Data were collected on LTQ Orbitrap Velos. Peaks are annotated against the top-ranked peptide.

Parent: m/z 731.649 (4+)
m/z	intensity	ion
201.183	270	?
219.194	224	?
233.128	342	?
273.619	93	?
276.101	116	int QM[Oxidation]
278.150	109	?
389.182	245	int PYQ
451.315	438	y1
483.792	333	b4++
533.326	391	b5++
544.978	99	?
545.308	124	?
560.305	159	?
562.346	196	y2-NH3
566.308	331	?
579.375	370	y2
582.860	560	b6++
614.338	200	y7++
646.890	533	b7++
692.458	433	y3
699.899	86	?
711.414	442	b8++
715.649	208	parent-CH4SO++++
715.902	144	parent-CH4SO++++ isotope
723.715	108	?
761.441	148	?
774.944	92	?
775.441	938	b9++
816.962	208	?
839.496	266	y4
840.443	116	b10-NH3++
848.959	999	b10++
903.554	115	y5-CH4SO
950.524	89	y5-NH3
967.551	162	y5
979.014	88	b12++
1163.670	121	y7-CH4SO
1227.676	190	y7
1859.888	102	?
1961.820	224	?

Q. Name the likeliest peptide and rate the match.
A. [iTRAQ8plex]-GK[iTRAQ8plex]GDVVQEQM[Oxidation]PYQM[Oxidation]LQK[iTRAQ8plex]
P(correct): 99%

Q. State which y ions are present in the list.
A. y1, y2, y3, y4, y5 and y7.

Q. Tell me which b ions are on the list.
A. b4, b5, b6, b7, b8, b9, b10 and b12.

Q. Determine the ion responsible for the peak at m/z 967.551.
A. The peak at m/z 967.551 belongs to y5, i.e. the last 5 residues (QMLQK), charge 1+.